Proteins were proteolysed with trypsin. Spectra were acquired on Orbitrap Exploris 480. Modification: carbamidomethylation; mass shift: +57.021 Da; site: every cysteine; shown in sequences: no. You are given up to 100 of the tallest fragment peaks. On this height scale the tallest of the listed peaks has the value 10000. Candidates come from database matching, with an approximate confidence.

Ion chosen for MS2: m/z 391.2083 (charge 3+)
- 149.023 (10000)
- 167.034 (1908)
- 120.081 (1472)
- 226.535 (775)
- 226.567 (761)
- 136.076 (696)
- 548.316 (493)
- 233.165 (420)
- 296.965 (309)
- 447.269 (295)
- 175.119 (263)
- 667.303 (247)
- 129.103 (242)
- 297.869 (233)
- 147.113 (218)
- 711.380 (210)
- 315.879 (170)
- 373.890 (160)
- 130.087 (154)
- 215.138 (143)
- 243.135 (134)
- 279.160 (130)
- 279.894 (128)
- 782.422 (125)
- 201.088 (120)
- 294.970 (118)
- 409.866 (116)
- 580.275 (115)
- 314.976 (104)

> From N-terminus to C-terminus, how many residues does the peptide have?
Residues: 10.

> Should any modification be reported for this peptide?
Modifications to report: none.

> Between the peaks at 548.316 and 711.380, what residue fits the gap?
The gap amounts to 163.064; the matching residue is tyrosine (Y) at residue mass 163.063.

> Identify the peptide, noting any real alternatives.
#1 FLEAYTSGKR 0.99

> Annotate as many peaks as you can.
y1 175.12
y4 447.27
y5 548.32
y6 711.38
y7 782.42
a2 233.17
imm. F 120.08
imm. Y 136.08

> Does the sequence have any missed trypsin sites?
It contains 1, located after K9.

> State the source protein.
FACT complex subunit (FOMPIDRAFT_1163429, S8FPE1, Fomitopsis schrenkii), residues 123 to 132.

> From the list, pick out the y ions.
y1, y4, y5, y6 and y7.

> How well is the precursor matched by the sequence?
Error -0.2 ppm vs. calculated m/z 391.2084.